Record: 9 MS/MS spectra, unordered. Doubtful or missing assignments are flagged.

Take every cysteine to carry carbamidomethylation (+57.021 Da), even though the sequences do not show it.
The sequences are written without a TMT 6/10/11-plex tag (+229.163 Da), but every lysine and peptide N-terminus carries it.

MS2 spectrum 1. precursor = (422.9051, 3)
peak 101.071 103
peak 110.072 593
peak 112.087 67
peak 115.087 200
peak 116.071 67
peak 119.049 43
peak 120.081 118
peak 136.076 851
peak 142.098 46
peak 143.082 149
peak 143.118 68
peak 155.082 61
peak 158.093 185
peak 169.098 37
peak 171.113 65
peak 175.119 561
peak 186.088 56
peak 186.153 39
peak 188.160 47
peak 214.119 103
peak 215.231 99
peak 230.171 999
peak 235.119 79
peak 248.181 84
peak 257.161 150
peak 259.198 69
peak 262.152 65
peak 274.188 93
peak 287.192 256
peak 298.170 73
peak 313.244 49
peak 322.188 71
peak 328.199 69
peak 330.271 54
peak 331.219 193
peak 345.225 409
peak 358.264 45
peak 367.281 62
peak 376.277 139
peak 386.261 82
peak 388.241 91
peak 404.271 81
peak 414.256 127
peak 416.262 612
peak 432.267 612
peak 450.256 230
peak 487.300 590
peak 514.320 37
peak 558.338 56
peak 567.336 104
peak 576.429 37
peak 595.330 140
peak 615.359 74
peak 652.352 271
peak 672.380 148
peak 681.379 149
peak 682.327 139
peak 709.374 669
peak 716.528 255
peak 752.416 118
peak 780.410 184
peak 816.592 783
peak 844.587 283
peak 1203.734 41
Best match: TTYGGAAAAVR (99%)
PTMs: only the fixed ones | Elemental formula: C52[13C]4H92N15[15N]O17 | Explained intensity: 66% | Protein match: Nuclear pore complex protein Nup153 (NUP153, P49790) | Position in protein: 264-274 | Precursor neutral mass: 1265.693 Da
Fragment assignments: 112.09 [immonium R-17], 115.09 [int. AA-28], 136.08 [immonium Y], 143.08 [int. AA], 143.12 [int. AV-28], 158.09 [y1-17], 171.11 [int. AV], 175.12 [y1], 186.09 [int. GGA], 214.12 [int. AAA], 230.17 [tag ion], 257.16 [y2-17], 274.19 [y2], 328.20 [y3-17], 331.22 [b1], 345.23 [y3], 404.27 [a2], 414.26 [b2-18], 416.26 [y4], 432.27 [b2], 487.30 [y5], 558.34 [y6], 567.34 [a3], 595.33 [b3], 615.36 [y7], 652.35 [b4], 672.38 [y8], 681.38 [a5], 709.37 [b5], 752.42 [a6], 780.41 [b6]

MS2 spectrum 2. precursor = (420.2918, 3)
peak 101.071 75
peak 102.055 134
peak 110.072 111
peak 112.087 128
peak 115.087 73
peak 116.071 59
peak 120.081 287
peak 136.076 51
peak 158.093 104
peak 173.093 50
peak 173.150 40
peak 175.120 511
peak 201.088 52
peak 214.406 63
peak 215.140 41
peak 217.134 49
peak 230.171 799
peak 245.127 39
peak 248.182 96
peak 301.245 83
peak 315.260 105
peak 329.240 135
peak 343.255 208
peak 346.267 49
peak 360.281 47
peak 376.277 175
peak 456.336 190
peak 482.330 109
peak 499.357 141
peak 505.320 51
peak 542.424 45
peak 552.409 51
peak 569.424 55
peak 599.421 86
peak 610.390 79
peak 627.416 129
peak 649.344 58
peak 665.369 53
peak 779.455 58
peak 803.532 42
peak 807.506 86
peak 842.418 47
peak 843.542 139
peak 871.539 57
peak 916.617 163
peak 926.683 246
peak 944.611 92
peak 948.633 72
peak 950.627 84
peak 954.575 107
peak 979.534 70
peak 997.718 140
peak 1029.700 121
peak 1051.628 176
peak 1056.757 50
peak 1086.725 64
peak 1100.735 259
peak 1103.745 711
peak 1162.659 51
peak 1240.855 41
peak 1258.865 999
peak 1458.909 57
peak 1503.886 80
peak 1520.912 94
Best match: IILKASR (99%)
PTMs: only the fixed ones | Elemental formula: C52[13C]8H109N13[15N]2O13 | Explained intensity: 43% | Protein match: DNA mismatch repair protein Msh2 (MSH2, P43246) | Position in protein: 632-638 | Precursor neutral mass: 1257.854 Da
Fragment assignments: 112.09 [immonium R-17], 158.09 [y1-17], 175.12 [y1], 230.17 [tag ion], 245.13 [y2-17], 315.26 [a1], 343.26 [b1], 456.34 [b2], 569.42 [b3], 803.53 [y5], 916.62 [y6], 926.68 [b4], 997.72 [b5], 1258.87 [parent]

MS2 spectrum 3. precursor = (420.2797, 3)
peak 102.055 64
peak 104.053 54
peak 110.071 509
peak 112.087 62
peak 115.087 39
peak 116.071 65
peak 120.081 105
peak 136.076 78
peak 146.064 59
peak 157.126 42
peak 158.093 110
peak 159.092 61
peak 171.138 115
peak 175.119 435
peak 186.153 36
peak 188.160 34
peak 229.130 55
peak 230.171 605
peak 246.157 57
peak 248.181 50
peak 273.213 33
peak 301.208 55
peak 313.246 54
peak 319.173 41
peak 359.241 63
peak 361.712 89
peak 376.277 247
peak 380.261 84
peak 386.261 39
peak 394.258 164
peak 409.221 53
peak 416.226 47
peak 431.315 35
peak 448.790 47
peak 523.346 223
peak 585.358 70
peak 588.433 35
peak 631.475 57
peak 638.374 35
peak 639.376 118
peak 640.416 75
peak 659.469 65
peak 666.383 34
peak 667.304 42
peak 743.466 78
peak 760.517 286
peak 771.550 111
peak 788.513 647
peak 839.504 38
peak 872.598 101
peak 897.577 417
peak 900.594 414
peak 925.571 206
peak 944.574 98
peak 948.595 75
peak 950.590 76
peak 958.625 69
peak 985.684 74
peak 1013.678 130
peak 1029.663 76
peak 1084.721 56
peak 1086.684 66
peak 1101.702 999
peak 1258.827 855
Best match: ALKELAR (85%) or LKAEIAR (10%)
PTMs: only the fixed ones | Elemental formula: C51[13C]8H105N13[15N]2O14 | Explained intensity: 36% | Protein match: Centrosomal protein of 120 kDa (CEP120, Q8N960) | Position in protein: 851-857 | Precursor neutral mass: 1257.817 Da
Fragment assignments for the leading candidate: 102.06 [immonium E], 112.09 [immonium R-17], 158.09 [y1-17], 175.12 [y1], 229.13 [y2-17], 230.17 [tag ion], 246.16 [y2], 273.21 [a1], 301.21 [b1], 359.24 [y3], 771.55 [b3], 872.60 [a4], 900.59 [b4], 958.63 [y6], 985.68 [a5], 1013.68 [b5], 1084.72 [b6], 1258.83 [parent]

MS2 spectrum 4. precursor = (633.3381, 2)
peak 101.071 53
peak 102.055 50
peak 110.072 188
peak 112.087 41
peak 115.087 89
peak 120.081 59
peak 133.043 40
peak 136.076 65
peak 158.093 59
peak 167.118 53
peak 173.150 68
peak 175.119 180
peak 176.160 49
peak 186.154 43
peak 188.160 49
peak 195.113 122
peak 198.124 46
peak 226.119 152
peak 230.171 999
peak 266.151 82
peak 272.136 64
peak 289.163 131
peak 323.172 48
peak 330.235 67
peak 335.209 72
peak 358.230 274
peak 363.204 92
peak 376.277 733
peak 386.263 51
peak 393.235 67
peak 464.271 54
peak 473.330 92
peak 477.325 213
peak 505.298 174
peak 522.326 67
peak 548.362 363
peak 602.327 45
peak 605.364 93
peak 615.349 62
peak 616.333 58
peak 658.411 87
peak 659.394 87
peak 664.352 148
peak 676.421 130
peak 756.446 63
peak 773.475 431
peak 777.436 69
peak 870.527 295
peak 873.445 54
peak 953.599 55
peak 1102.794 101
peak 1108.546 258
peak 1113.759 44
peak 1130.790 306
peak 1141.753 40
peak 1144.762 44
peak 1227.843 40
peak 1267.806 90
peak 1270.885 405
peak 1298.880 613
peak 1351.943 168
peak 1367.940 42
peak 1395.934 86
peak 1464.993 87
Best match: YAAELAENR (90%)
PTMs: only the fixed ones | Elemental formula: C52[13C]4H89N14[15N]O18 | Explained intensity: 22% | Protein match: Receptor-type tyrosine-protein phosphatase eta (PTPRJ, Q12913) | Position in protein: 1058-1066 | Precursor neutral mass: 1264.662 Da
Fragment assignments: 102.06 [immonium E], 112.09 [immonium R-17], 136.08 [immonium Y], 158.09 [y1-17], 175.12 [y1], 230.17 [tag ion], 272.14 [y2-17], 289.16 [y2], 393.24 [b1], 464.27 [b2], 602.33 [y5], 664.35 [b4], 777.44 [b5], 873.45 [y8]

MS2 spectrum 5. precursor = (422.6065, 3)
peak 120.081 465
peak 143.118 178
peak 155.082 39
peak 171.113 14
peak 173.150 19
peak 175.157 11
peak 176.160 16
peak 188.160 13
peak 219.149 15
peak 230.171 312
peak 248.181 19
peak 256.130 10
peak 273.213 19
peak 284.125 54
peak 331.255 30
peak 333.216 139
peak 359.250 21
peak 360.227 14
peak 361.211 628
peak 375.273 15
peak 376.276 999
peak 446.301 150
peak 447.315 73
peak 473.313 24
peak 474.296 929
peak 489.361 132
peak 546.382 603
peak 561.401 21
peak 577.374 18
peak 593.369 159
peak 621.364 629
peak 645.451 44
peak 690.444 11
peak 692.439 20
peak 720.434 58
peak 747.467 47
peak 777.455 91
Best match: MIFVGIK (99%)
PTMs: only the fixed ones | Elemental formula: C55[13C]8H106N10[15N]2O12S | Explained intensity: 92% | Protein match: Cytochrome c (CYCS, P99999) | Position in protein: 81-87 | Precursor neutral mass: 1264.798 Da
Fragment assignments: 120.08 [immonium F], 143.12 [int. GI-28], 171.11 [int. GI], 230.17 [tag ion], 333.22 [a1], 359.25 [y1-17], 360.23 [int. IFV], 361.21 [b1], 376.28 [y1], 446.30 [a2], 474.30 [b2], 489.36 [y2], 546.38 [y3], 593.37 [a3], 621.36 [b3], 645.45 [y4], 692.44 [a4], 720.43 [b4], 777.46 [b5]

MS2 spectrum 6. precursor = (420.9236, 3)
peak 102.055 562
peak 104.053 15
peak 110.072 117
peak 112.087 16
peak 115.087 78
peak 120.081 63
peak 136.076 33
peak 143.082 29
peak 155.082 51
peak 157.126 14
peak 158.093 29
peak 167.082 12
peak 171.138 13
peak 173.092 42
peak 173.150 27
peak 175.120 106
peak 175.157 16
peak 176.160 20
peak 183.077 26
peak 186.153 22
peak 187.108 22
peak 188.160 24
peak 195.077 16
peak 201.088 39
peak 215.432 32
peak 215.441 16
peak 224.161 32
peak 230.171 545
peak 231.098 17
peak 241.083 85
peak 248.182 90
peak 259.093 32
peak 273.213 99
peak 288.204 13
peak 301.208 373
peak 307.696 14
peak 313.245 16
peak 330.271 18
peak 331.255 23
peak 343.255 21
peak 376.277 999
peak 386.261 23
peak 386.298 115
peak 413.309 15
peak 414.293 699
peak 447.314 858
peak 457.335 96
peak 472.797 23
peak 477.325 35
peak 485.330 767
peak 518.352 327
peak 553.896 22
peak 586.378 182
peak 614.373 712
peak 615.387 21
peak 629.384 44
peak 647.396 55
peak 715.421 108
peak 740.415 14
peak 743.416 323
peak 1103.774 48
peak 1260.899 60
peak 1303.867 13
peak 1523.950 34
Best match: ALAEEAAK (99%)
PTMs: only the fixed ones | Elemental formula: C50[13C]8H99N11[15N]2O17 | Explained intensity: 86% | Protein match: Laminin subunit gamma-1 (LAMC1, P11047) | Position in protein: 1347-1354 | Precursor neutral mass: 1259.749 Da
Fragment assignments: 102.06 [immonium E], 115.09 [int. AA-28], 143.08 [int. AA], 173.09 [int. AE-28], 183.08 [int. AE-18], 201.09 [int. AE], 224.16 [y2^2+], 230.17 [tag ion], 231.10 [int. EE-28], 241.08 [int. EE-18], 259.09 [int. EE], 273.21 [a1], 301.21 [b1], 376.28 [y1], 386.30 [a2], 414.29 [b2], 447.31 [y2], 457.34 [a3], 485.33 [b3], 518.35 [y3], 586.38 [a4], 614.37 [b4], 629.38 [y4-18], 647.40 [y4], 715.42 [a5], 743.42 [b5]

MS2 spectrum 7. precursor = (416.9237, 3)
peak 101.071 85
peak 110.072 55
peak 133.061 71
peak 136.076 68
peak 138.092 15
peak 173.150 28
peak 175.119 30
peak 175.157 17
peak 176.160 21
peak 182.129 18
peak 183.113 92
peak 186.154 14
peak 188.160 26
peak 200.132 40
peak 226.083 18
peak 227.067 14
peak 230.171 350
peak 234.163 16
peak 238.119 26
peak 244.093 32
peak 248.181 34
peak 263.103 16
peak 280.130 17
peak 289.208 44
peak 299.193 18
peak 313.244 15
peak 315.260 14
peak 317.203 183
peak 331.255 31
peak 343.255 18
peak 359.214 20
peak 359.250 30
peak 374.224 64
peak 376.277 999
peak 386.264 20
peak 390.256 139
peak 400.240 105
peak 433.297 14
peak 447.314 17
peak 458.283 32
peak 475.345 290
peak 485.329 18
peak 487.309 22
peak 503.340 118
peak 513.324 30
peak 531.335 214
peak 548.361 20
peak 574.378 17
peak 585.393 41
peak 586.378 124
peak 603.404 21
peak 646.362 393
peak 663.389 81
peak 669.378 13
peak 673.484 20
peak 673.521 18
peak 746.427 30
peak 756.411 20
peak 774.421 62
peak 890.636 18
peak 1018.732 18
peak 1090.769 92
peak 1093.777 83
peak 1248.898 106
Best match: STLDQVK (95%)
PTMs: only the fixed ones | Elemental formula: C49[13C]8H99N11[15N]2O17 | Explained intensity: 70% | Protein match: Zinc finger matrin-type protein 2 (ZMAT2, Q96NC0) | Position in protein: 117-123 | Precursor neutral mass: 1247.749 Da
Fragment assignments: 101.07 [immonium Q], 230.17 [tag ion], 244.09 [int. DQ], 289.21 [a1], 317.20 [b1], 359.25 [y1-17], 376.28 [y1], 390.26 [a2], 400.24 [b2-18], 475.35 [y2], 503.34 [a3], 513.32 [b3-18], 531.34 [b3], 585.39 [y3-18], 586.38 [y3-17], 603.40 [y3], 646.36 [b4], 746.43 [a5], 756.41 [b5-18], 774.42 [b5]

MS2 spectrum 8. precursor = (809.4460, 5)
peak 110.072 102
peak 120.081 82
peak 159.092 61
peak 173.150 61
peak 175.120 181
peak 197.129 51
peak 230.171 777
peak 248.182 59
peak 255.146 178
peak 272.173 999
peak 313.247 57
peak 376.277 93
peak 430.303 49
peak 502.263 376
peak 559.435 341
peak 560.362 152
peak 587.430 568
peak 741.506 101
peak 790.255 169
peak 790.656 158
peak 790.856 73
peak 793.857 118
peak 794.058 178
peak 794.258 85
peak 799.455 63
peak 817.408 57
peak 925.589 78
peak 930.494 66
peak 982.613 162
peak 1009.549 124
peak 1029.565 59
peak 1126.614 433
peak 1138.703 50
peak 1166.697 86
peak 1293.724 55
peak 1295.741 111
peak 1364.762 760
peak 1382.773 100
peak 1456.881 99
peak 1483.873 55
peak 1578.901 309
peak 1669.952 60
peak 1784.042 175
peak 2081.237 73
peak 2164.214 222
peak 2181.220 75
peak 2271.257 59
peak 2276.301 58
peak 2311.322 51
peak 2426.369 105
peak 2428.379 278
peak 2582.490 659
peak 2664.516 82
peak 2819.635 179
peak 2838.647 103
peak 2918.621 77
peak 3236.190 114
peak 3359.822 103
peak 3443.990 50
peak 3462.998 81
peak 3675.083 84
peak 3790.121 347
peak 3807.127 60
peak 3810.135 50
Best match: KPGPSGPSESPKAAS(ph)DIWKPVLSIDTEPR (65%) or KPGPSGPSES(ph)PKAASDIWKPVLSIDTEPR (30%)
Protein match: Chromosome alignment-maintaining phosphoprotein 1 (CHAMP1, Q96JM3) | Position in protein: 498-526 | Precursor neutral mass: 4042.194 Da
Fragment assignments for the leading candidate: 159.09 [immonium W], 175.12 [y1], 197.13 [int. PV], 230.17 [tag ion], 255.15 [y2-17], 272.17 [y2], 502.26 [y4], 559.44 [a1], 587.43 [b1], 741.51 [b3], 817.41 [y7], 925.59 [b5], 930.49 [y8], 982.61 [b6], 1029.57 [y9], 1126.61 [y10], 1138.70 [a8], 1166.70 [b8], 1295.74 [b9], 1364.76 [b10-18], 1382.77 [b10], 1483.87 [y11], 1669.95 [y12], 2276.30 [b17-98], 2819.64 [b19-98], 3443.99 [b25-98]

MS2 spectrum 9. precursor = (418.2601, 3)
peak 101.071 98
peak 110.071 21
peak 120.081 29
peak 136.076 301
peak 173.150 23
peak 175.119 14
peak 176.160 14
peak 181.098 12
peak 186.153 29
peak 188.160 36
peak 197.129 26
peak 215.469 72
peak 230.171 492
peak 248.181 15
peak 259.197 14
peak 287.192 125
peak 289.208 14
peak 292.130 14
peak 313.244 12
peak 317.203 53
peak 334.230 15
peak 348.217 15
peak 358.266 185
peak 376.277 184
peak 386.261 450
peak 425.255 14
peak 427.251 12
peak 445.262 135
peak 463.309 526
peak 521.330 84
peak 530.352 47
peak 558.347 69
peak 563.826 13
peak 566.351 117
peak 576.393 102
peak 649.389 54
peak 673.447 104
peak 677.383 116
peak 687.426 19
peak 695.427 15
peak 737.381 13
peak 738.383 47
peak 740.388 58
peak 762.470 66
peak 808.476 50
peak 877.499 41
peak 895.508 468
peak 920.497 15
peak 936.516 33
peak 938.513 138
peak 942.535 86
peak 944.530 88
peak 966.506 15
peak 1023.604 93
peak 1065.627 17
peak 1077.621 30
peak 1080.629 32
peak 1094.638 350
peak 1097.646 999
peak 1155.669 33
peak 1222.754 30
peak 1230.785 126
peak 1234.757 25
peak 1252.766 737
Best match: GVYQISK (95%)
PTMs: only the fixed ones | Elemental formula: C52[13C]8H99N11[15N]2O15 | Explained intensity: 49% | Protein match: Echinoderm microtubule-associated protein-like 4 (EML4, Q9HC35) | Position in protein: 497-503 | Precursor neutral mass: 1251.758 Da
Fragment assignments: 101.07 [immonium Q], 136.08 [immonium Y], 230.17 [tag ion], 259.20 [a1], 287.19 [b1], 358.27 [a2], 376.28 [y1], 386.26 [b2], 425.26 [y5-18^2+], 463.31 [y2], 521.33 [a3], 576.39 [y3], 649.39 [a4], 677.38 [b4], 687.43 [y4-17], 877.50 [b6], 1252.77 [parent]

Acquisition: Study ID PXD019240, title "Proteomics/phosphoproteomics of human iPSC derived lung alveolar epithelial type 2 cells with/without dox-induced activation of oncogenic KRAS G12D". The sample originates from Homo sapiens. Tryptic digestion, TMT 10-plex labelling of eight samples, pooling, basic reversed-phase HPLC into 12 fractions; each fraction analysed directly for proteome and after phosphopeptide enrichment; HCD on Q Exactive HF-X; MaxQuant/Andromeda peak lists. Digest: trypsin. Tandem mass spectra were obtained on Q Exactive HF-X. Multiply charged fragments may be listed at their singly charged m/z, since the data were charge-deconvoluted.